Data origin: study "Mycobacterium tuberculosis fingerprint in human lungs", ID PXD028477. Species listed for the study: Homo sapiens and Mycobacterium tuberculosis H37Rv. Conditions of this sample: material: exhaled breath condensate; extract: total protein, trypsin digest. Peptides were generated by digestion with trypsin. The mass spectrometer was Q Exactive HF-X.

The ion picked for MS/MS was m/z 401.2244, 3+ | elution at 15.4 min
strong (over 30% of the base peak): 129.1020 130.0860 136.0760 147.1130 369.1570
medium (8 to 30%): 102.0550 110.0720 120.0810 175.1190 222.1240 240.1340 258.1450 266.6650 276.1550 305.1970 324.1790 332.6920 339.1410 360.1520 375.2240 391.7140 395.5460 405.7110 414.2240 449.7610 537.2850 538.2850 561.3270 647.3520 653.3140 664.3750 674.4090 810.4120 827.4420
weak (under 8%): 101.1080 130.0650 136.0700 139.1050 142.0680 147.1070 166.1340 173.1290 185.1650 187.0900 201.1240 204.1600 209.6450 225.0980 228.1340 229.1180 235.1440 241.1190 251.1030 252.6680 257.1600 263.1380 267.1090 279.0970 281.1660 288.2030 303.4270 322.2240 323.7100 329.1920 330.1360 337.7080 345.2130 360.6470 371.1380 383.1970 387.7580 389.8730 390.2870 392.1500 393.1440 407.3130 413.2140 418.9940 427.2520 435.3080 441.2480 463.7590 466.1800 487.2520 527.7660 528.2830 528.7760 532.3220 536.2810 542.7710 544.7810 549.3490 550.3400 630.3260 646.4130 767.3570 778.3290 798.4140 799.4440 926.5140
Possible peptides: {"SNHVLIYLDK": "95%"}
Modifications: none | Formula: C55H88N14O16 | Mass error: +0.9 ppm | Matched intensity: 47% | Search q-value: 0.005 | Protein match: Alpha-2-macroglobulin (A2M, P01023) | Residues: 1412-1421 | Observed mass: 1200.651 Da | Stretches of unproven order: S1-H3, V4-I6, L8-D9
Explained peaks: 147.1130 = y1, 375.2240 = y3, 538.2850 = y4, 339.1410 = b3, 664.3750 = b6, 332.6920 = b6 2+, 827.4420 = b7, 414.2240 = b7 2+, 528.2830 = b9 2+, 129.1020 = y1-H2O, 130.0860 = y1-NH3, 647.3520 = b6-NH3, 324.1790 = b6-NH3 2+, 810.4120 = b7-NH3, 405.7110 = b7-NH3 2+, 799.4440 = a7, 395.5460 = precursor-NH3 3+, 101.1080 = imm(K), 110.0720 = imm(H), 136.0760 = imm(Y)